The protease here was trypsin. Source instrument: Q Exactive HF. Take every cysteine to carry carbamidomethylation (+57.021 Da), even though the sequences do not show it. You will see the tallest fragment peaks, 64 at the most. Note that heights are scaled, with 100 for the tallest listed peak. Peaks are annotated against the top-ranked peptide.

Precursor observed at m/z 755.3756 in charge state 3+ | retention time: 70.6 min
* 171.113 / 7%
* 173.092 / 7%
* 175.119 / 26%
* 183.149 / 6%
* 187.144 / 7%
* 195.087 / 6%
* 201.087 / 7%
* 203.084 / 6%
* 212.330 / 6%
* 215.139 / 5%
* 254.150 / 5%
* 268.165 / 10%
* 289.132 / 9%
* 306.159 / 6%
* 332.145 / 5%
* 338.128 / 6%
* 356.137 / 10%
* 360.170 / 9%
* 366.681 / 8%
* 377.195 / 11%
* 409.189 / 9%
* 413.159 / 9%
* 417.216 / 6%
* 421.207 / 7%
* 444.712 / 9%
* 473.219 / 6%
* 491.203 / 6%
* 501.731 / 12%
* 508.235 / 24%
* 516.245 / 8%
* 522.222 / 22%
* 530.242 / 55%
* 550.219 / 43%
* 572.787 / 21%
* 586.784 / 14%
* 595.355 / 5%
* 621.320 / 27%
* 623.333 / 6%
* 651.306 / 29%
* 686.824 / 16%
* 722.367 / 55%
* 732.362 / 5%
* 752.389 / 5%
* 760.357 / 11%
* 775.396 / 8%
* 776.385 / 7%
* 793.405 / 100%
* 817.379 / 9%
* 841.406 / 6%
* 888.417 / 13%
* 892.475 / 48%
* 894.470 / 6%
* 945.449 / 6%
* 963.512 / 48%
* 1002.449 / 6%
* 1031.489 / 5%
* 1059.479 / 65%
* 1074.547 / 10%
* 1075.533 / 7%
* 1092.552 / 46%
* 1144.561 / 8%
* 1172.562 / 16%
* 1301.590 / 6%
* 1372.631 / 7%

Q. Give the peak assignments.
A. y1 (175.119); y2 (306.159); y3 (377.195); y4 (508.235); y5 (621.320); y6 (722.367); y7 (793.405); y8 (892.475); y9 (963.512); y10 (1092.552); b3 (356.137); b4 (413.159); b5 (550.219); b7 (760.357); b8 (817.379); b8²⁺ (409.189); b9 (888.417); b9²⁺ (444.712); b10²⁺ (473.219); b11 (1002.449); b11²⁺ (501.731); b12 (1059.479); b12²⁺ (530.242); b13 (1172.562); b13²⁺ (586.784); b14 (1301.590); b14²⁺ (651.306); b15 (1372.631); b15²⁺ (686.824); y2-NH3 (289.132); y3-NH3 (360.170); y7-H2O (775.396); y7-NH3 (776.385); y10-H2O (1074.547); y10-NH3 (1075.533); b3-H2O (338.128); a5 (522.222); a7 (732.362); a12 (1031.489); a13 (1144.561); internal LG (171.113); internal AT (173.092); internal TI-CO (187.144); internal HG (195.087); internal EA (201.087); internal MA (203.084); internal TI (215.139); internal PLG (268.165); internal HGH (332.145); internal ATIM (417.216)

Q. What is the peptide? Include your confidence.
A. SMHGHPLGAGGGIEAVATIMAMR - almost certain, 99%

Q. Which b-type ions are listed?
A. b3, b4, b5, b7, b8, b9, b10, b11, b12, b13, b14 and b15.

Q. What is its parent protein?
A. Nodulation protein E (SAMN04488557_4115, A0A1I7NWP3, Hyphomicrobium facile), residues 337 to 359.

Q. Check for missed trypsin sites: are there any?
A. Count: 0.

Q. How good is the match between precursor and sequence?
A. Error in ppm: +1.1 (calculated m/z 755.3747).